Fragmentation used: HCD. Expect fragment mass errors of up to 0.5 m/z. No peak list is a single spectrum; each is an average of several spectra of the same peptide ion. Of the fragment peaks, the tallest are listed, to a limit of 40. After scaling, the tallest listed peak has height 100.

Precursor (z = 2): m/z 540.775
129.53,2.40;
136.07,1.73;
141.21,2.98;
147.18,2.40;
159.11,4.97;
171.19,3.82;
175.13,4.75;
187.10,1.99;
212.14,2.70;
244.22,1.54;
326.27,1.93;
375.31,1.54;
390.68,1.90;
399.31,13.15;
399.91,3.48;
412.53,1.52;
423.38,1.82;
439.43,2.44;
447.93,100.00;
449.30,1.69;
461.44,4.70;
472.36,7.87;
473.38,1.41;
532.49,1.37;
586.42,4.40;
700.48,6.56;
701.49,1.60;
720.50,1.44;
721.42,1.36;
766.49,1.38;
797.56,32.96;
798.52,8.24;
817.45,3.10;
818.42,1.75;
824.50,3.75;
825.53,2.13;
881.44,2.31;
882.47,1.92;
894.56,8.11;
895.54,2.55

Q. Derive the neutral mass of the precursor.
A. That works out to 1079.535 Da: (m/z − 1.00728) × 2.

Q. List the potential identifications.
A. {"DAPPNNPSLR": 0.99}

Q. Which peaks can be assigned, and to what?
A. 159.11 (a2), 175.13 (y1), 375.31 (y3), 399.31 (y7^2), 447.93 (y8^2), 472.36 (y4), 473.38 (y4 isotope), 586.42 (y5), 700.48 (y6), 701.49 (y6 isotope), 797.56 (y7), 798.52 (y7 isotope), 894.56 (y8), 895.54 (y8 isotope)

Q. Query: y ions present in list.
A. y1, y3, y4, y5, y6, y7 and y8.

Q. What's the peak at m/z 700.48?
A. m/z 700.48 is assigned as y6, that is, the last 6 residues (NNPSLR), charge 1+.

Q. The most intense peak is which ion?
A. m/z 447.93 represents y8^2, namely the last 8 residues (PPNNPSLR), charge 2+.